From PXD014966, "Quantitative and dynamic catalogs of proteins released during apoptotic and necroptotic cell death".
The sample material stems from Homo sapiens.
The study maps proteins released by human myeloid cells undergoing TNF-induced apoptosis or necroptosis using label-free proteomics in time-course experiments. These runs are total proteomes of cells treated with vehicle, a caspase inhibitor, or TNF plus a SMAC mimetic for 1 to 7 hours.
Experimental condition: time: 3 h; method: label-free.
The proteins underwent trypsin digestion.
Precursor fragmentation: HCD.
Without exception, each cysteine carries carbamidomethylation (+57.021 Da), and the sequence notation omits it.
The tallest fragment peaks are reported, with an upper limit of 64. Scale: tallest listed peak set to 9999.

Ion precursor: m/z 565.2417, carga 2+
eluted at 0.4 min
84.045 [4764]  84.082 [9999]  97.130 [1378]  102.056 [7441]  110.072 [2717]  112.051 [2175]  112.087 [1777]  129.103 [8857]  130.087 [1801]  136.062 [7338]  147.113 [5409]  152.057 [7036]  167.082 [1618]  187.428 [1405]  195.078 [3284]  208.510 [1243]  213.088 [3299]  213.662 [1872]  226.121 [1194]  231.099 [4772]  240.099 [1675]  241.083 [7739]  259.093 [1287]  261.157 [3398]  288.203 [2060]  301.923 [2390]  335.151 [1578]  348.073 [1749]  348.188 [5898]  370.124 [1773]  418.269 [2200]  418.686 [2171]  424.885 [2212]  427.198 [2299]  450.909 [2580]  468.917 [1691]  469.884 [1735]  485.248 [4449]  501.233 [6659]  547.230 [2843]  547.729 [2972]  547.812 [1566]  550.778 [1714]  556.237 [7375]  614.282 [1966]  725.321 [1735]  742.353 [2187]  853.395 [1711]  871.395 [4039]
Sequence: EEEQEHSNK 0.99
Modified residues: none; Molecular formula: C44H68N14O21; Share of listed intensity explained: 55%; Bond coverage: 7 of 8; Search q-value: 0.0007; Protein's organism: Homo sapiens; Neutral mass: 1128.469 Da
Peak labels:
84.08	Imm-K-17
129.10	y1-18
241.08	b2-18
102.06	a1
556.24	precursor-18^2
348.19	y3
147.11	y1
231.10	a2
84.05	Imm-E-18
485.25	y4
871.40	y7
261.16	y2
110.07	Imm-H
427.20	y7-18^2
742.35	y6
614.28	y5
130.09	y1-17
370.12	b3-18
725.32	y6-17
259.09	b2